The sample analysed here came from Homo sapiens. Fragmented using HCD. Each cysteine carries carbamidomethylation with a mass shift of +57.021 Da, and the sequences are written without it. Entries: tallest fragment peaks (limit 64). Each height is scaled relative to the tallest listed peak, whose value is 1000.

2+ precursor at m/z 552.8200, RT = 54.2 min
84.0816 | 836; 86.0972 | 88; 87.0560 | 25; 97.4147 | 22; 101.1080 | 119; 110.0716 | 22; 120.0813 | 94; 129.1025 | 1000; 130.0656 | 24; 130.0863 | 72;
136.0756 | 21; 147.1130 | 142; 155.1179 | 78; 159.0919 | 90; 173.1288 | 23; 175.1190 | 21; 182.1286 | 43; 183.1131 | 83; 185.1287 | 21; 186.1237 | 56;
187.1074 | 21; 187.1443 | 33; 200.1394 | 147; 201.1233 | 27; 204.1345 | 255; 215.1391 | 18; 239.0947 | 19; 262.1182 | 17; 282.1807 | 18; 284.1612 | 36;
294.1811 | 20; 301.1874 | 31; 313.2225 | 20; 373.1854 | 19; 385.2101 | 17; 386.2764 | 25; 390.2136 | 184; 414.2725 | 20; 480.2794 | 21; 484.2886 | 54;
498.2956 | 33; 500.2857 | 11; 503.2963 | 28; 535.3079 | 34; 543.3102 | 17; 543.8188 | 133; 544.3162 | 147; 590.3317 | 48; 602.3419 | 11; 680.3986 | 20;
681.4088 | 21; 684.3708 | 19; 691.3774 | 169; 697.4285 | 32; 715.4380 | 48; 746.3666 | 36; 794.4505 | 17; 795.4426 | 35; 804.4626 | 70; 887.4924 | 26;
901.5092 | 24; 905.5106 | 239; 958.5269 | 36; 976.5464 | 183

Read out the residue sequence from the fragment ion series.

The precursor is at m/z 552.8200, its charge is 2+, and its neutral mass is 1103.625 Da.

The y ladder begins at 19.018 (water plus a proton) and is read from the C-terminus:
y1 147.1130: +128.0952 = K
y2 204.1345: +57.0215 = G
y3 390.2136: +186.0791 = W
y4 503.2963: +113.0827 = L/I
y5 590.3317: +87.0354 = S
y6 691.3774: +101.0457 = T
y7 804.4626: +113.0852 = L/I
y8 905.5106: +101.0480 = T
y9 976.5464: +71.0358 = A
Mass difference, last y ion to MH+: 128.09 = K

b-ion ladder, read starting at the N-terminus, from a single proton (1.007):
b2 200.1394: +199.1321 = maybe A + K; order not shown
b3 301.1874: +101.0480 = T
b4 414.2725: +113.0851 = L/I
b? 715.4380: +301.1655 = a gap, not read here
b? 901.5092: +186.0712 = W
What is left from the last b ion to MH+ less water: 185.11 = maybe G + K; order not shown

Result: KATITSLWGK, 1103.634 Da (calculated). The steps do not tell L from I, so the letters chosen there are not shown by the ladders.

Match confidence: fairly confident
What each peak is: K-NH3 immonium = 84.0816 | L/I immonium = 86.0972 | a1 = 101.1080 | y1-H2O = 129.1025 | y1-NH3 = 130.0863 | y1 = 147.1130 | W immonium = 159.0919 | SL-CO internal = 173.1288 | b2-H2O = 182.1286 | b2-NH3 = 183.1131 | y2-H2O = 186.1237 | y2-NH3 = 187.1074 | TI-CO internal = 187.1443 | b2 = 200.1394 | SL internal = 201.1233 | y2 = 204.1345 | TI internal = 215.1391 | b3-NH3 = 284.1612 | b3 = 301.1874 | y3-NH3 = 373.1854 | a4 = 386.2764 | y3 = 390.2136 | b4 = 414.2725 | b5-NH3 = 498.2956 | y4 = 503.2963 | p-H2O^2 = 543.8188 | p-NH3^2 = 544.3162 | y5 = 590.3317 | y6 = 691.3774 | b7-H2O = 697.4285 | b7 = 715.4380 | y7 = 804.4626 | y8-H2O = 887.4924 | b8 = 901.5092 | y8 = 905.5106 | y9 = 976.5464